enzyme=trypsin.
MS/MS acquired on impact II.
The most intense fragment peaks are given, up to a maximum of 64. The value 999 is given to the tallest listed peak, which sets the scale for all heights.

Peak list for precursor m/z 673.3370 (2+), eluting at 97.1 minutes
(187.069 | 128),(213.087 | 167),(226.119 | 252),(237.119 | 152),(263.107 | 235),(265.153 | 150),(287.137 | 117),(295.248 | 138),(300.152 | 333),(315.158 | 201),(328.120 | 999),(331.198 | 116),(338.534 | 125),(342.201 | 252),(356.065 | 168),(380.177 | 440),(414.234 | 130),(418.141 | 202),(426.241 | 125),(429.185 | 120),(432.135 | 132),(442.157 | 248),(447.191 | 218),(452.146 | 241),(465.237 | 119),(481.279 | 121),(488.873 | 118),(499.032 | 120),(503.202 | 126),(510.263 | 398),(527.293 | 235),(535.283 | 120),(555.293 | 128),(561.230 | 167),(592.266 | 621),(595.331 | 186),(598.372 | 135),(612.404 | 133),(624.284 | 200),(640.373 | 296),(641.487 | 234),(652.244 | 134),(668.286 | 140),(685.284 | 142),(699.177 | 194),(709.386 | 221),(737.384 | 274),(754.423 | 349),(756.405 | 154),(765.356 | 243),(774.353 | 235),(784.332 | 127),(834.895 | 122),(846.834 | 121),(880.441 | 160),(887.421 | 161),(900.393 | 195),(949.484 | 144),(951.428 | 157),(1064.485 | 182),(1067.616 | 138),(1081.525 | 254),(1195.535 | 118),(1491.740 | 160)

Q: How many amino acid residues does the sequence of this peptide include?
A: Its length is 12 residues.

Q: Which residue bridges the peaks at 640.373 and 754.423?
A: A residue mass of 114.043, that of asparagine (N), matches the observed gap of 114.050.

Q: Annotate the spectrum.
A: y2 +FV 265.153 | y3 +D 380.177 | y5 +PD 592.266 | b2 +EG 187.069 | b3 +L 300.152 | b6 +LNL 640.373 | b7 +N 754.423 | b10 +PDD 1081.525 | b5-NH3 510.263 | b7-NH3 737.384 | b10-NH3 1064.485 | int. NPDD 442.157

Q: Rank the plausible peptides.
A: EGLLNLNPDDFV
Confidence: 0.98

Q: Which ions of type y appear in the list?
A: y2, y3 and y5.